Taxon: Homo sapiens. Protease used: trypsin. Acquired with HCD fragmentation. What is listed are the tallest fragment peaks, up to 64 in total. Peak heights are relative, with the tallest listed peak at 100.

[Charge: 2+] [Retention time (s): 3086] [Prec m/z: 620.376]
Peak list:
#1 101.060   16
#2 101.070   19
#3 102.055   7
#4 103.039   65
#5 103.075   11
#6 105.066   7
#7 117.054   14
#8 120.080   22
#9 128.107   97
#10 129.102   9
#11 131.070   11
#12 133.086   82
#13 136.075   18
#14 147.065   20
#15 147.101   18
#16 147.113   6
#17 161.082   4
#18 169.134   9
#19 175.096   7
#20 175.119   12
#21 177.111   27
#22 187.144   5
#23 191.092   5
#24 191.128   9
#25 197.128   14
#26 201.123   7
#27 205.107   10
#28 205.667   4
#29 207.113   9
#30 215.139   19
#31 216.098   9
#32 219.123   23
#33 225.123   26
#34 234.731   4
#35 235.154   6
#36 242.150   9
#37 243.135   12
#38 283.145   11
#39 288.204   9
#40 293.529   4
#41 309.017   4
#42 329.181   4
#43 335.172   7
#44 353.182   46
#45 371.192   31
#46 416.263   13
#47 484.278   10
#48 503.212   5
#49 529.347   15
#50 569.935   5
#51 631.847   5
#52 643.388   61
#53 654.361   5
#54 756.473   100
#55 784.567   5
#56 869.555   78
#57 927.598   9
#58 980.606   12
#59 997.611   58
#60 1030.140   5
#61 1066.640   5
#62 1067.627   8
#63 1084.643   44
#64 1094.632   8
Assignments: 101.070 imm. Q, 128.107 a(1), 175.119 y(1), 215.139 a(2), 216.098 int SQ, 225.123 b(2)-H2O, 242.150 int QL, 243.135 b(2), 288.204 y(2), 329.181 int SQL, 353.182 b(3)-H2O, 371.192 b(3), 416.263 y(3), 484.278 b(4), 529.347 y(4), 643.388 y(5), 756.473 y(6), 869.555 y(7), 980.606 y(8)-NH3, 997.611 y(8), 1066.640 y(9)-H2O, 1067.627 y(9)-NH3, 1084.643 y(9)
Likeliest peptide: [Acetyl]-LSQLLNLQLR
Confidence: 0.99
Mods: acetylation on the N-terminus
Chemical formula: C55H98N16O16
Monoisotopic mass: 1238.7347 Da
Bond coverage: 9 of 9
Taxon: Homo sapiens
Measured neutral mass: 1238.737 Da
Order not shown by the fragments: none